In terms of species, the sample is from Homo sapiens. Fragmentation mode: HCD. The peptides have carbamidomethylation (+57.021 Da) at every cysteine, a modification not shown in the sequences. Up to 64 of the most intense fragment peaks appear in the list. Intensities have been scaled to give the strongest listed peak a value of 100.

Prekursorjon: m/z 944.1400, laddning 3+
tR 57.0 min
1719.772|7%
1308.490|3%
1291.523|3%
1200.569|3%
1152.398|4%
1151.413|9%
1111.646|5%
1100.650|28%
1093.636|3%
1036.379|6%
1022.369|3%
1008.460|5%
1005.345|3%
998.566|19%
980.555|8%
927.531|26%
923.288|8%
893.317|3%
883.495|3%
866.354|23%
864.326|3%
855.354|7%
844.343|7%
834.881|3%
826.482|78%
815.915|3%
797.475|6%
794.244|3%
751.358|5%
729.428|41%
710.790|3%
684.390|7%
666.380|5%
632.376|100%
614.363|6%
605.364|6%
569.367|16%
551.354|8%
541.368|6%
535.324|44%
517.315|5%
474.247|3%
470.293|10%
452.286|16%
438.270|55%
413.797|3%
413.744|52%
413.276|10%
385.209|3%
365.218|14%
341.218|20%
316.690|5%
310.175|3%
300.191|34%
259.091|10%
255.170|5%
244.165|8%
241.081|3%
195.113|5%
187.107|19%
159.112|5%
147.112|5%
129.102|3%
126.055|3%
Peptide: SVLLGVDLGSM(ox)DEEEEIATPPPPPPPK
Match probability: 99%
Theoretical neutral mass: 2829.3994 Da; Precursor error: -0.4 ppm; Explained intensity: 80%; Backbone bonds with an ion: 18 of 26; Source protein: Stress-induced-phosphoprotein 1 (STIP1, P31948); Protein's organism: Homo sapiens; Precursor neutral mass: 2829.398 Da
Identified fragments: y6 at 632.376, y8 at 826.482, y4 at 438.270, y8++ at 413.744, y5 at 535.324, y7 at 729.428, b3 at 300.191, y9 at 927.531, y3 at 341.218, y10 at 998.566, b2 at 187.107, b5-H2O at 452.286, b6 at 569.367, y7++ at 365.218, b5 at 470.293, b4 at 413.276, internal-EE at 259.091, b6-H2O at 551.354, y2 at 244.165, y10-H2O at 980.555, b7 at 684.390, b16 at 1719.772, b8 at 797.475, a6 at 541.368, y11 at 1111.646, y6++ at 316.690, y1 at 147.112, y19-H2O++ at 1008.460, b7-H2O at 666.380, a2 at 159.112, internal-PP at 195.113, y11-H2O at 1093.636, internal-EE-H2O at 241.081, y23-H2O++ at 1200.569, internal-LGVD at 385.209, y1-H2O at 129.102